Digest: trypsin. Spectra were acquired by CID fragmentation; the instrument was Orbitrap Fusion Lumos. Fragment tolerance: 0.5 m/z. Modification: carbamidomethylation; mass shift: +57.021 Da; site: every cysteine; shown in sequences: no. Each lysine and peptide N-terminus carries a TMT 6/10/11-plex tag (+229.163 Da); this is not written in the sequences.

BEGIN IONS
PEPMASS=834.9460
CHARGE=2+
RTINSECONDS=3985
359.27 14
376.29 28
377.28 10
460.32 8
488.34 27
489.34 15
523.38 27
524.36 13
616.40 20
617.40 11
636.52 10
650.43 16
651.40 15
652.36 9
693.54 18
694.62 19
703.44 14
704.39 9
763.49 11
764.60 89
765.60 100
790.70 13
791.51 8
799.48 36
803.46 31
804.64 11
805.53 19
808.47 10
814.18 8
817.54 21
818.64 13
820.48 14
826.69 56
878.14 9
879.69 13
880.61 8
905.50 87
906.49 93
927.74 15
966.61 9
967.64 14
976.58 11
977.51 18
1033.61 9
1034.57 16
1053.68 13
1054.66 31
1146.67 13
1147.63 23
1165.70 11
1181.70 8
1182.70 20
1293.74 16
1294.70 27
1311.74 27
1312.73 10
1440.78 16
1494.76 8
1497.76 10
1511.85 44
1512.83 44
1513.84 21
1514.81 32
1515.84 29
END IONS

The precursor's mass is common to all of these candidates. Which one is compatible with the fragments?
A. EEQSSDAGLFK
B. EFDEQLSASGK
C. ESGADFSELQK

Selected: A, EEQSSDAGLFK. The b and y ions that match come to 19 for A, 7 for B and 5 for C.

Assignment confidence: 0.99
Assigned peaks: 376.29: y1, 523.38: y2, 636.52: y3, 693.54: y4, 764.60: y5, 879.69: y6, 966.61: y7, 1053.68: y8, 1181.70: y9, 359.27: b1, 488.34: b2, 616.40: b3, 703.44: b4, 905.50: b6, 976.58: b7, 1033.61: b8, 1146.67: b9, 460.32: a2, 1293.74: b10 or y10-NH3, 377.28: y1 13C, 880.61: y6 13C